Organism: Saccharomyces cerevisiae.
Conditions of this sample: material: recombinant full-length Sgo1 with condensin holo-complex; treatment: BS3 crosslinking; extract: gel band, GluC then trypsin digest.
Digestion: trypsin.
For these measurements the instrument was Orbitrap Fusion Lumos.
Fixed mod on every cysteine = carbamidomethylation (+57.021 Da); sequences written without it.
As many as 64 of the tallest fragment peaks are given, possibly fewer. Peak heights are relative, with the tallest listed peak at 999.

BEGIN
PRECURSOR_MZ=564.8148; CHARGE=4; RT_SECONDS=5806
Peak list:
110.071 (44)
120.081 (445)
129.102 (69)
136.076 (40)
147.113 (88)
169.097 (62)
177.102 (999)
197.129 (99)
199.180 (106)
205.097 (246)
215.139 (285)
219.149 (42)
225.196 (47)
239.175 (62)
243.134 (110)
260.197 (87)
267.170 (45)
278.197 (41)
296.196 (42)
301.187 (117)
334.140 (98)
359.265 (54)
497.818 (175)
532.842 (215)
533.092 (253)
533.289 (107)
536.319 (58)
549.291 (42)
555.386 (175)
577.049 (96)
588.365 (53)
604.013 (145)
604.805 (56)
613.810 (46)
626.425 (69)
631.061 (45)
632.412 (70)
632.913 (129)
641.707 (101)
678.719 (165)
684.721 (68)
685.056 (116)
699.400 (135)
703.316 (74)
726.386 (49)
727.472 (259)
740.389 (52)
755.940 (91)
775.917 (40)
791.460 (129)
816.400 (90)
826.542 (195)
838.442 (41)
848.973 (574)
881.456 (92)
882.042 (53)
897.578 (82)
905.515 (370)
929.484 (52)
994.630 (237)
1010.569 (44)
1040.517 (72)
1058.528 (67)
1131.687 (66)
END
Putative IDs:
1. GFEIIDALHEHPAVTAPVVLK - very high
Mods: none; Share of listed intensity explained: 70%; Bond coverage: 17 of 20; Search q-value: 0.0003; From protein: Transcriptional regulatory protein SIN3 (SIN3, P22579); Position in protein: 876-896; Order not shown by the fragments: G1-F2, H9-E10, P17-V18
Annotation: 147.113 (y1); 260.197 (y2); 359.265 (y3); 555.386 (y5); 278.197 (y5²⁺); 626.425 (y6); 727.472 (y7); 826.542 (y8); 897.578 (y9); 994.630 (y10); 497.818 (y10²⁺); 1131.687 (y11); 699.400 (y13²⁺); 755.940 (y14²⁺); 791.460 (y15²⁺); 848.973 (y16²⁺); 905.515 (y17²⁺); 604.013 (y17³⁺); 641.707 (y18³⁺); 684.721 (y19³⁺); 205.097 (b2); 334.140 (b3); 129.102 (y1-H2O); 177.102 (a2); 169.097 (internal-PA); 197.129 (internal-PV); 215.139 (internal-EI-CO); 243.134 (internal-EI); 296.196 (internal-PVV); 110.071 (Imm-H); 120.081 (Imm-F); 685.056 (y19³⁺ isotope)